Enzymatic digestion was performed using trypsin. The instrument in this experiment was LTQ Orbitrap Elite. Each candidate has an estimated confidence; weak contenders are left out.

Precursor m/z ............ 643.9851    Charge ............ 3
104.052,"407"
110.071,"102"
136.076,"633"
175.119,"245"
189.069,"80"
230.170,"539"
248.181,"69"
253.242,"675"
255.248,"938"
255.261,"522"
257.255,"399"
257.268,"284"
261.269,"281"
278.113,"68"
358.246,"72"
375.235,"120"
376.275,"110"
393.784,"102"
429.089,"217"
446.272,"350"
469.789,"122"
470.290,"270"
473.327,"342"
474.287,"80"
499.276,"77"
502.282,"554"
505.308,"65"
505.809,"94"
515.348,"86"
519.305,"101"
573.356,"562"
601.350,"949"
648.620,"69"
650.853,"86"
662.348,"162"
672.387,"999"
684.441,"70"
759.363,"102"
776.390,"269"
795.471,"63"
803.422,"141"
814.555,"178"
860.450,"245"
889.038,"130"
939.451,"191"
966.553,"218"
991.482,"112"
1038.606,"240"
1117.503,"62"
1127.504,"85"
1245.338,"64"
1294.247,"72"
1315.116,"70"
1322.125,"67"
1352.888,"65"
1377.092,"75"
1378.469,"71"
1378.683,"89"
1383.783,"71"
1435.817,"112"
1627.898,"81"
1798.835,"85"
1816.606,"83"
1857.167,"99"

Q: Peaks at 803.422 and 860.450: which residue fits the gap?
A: The spacing of 57.028 matches glycine (G), whose residue mass is 57.021.

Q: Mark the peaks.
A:
* 175.119 = y1
* 375.235 = y3
* 446.272 = y4
* 662.348 = y6
* 776.390 = y7
* 939.451 = y8
* 502.282 = b4
* 601.350 = b5
* 672.387 = b6
* 803.422 = b7
* 860.450 = b8
* 991.482 = b9
* 759.363 = y7-NH3
* 474.287 = a4
* 573.356 = a5
* 104.052 = imm(M)
* 136.076 = imm(Y)
* 230.170 = cleaved tag

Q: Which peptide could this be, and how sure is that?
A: [TMT6plex]-GTGGVAMGMYNTDASIR [99%]

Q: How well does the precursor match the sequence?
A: By calculation the m/z is 643.9835, which means an error of +2.5 ppm.

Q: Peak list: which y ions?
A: y1, y3, y4, y6, y7 and y8.

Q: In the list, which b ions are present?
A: b4, b5, b6, b7, b8 and b9.